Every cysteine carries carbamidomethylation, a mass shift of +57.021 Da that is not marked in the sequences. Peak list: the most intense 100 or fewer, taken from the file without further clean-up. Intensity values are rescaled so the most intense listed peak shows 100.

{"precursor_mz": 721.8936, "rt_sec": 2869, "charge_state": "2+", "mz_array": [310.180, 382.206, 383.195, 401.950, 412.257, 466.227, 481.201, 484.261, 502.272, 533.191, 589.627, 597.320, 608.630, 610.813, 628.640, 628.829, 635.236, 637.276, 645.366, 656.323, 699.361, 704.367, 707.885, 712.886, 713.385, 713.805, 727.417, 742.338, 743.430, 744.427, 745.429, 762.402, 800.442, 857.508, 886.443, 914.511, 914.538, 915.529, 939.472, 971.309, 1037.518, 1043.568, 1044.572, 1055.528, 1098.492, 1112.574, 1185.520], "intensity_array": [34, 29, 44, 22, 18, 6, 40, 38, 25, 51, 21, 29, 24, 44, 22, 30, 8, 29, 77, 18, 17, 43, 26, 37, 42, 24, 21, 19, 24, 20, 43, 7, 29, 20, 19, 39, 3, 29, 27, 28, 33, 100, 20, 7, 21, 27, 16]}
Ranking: {"LGTQEGLVQELQK": "99%"}
PTMs: none; Chemical formula: C62H107N17O22; Calculated mass: 1441.7777 Da; Precursor error: -3.5 ppm; Matched intensity: 32%; Bonds covered: 6 of 12; Protein match: Kinesin-like protein (KIFC1, A0AAA9SUF6); Location: 217-229; Organism: Bos taurus; Measured neutral mass: 1441.773 Da; Order not fixed by the main ion series: L1-Q4, Q9-E10, L11-K13
Interpreted peaks: b4-H2O 382.21, b4-NH3 383.20, y5 645.37, b7 699.36, parent-H2O(2+) 712.89, parent-NH3(2+) 713.39, y7 857.51, y8 914.54, b10-H2O 1037.52, y9 1043.57, y9 13C 1044.57, b10 1055.53

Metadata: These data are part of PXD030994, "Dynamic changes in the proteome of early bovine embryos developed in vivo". The sample analysed here came from Bos taurus. The sample: strain: Holstein (donor dams); material: pooled embryos; setting: developed in vivo; time: blastocyst. Digestion was done with trypsin. Acquisition instrument: timsTOF Pro.